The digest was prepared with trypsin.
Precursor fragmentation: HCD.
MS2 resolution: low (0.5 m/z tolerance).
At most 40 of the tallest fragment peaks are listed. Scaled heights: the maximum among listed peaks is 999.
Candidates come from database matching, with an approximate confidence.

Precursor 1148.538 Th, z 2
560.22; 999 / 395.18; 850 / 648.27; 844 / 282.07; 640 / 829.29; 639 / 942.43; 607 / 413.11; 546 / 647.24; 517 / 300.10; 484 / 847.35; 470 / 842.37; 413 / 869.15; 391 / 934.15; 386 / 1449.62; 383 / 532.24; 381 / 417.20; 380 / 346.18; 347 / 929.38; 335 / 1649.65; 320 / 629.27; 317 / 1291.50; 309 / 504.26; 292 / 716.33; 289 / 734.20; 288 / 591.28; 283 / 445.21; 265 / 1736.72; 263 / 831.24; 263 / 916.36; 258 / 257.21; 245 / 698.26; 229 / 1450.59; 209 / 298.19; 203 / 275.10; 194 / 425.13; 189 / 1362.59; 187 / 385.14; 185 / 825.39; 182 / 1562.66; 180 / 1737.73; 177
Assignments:
| m/z | ion |
|---|---|
| 275.10 | y(2) |
| 346.18 | y(3) |
| 417.20 | y(4) |
| 504.26 | y(5) |
| 591.28 | y(6) |
| 648.27 | y(7) |
| 842.37 | y(8) |
| 929.38 | y(9) |
| 1291.50 | y(13) |
| 1362.59 | y(14) |
| 1449.62 | y(15) |
| 1562.66 | y(16) |
| 1649.65 | y(17) |
| 1736.72 | y(18) |
| 869.15 | y(18)++ |
| 942.43 | y(19)++ |
| 300.10 | b(3) |
| 413.11 | b(4) |
| 560.22 | b(5) |
| 647.24 | b(6) |
| 734.20 | b(7) |
| 847.35 | b(8) |
| 257.21 | y(2)-H2O |
| 282.07 | b(3)-H2O |
| 395.18 | b(4)-H2O |
| 629.27 | b(6)-H2O |
| 829.29 | b(8)-H2O |
| 916.36 | b(9)-H2O |
| 385.14 | a(4) |
| 532.24 | a(5) |
| 716.33 | b(7)-H2O or y(15)-H2O++ |
| 825.39 | y(17)++ or y(8)-NH3 |
| 1450.59 | y(15) 13C |
| 1737.73 | y(18) 13C |
Putative peptide: DPSLFSSLSASSTSSH[Carbamidomethyl]GSSAAQK [0.90]
Mods: carbamidomethylation on H16
Calculated mass: 2295.0615 Da
Bond coverage: 16 of 22
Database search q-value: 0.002
Order taken from the database: D1-S3, S11-S14, Q22-K23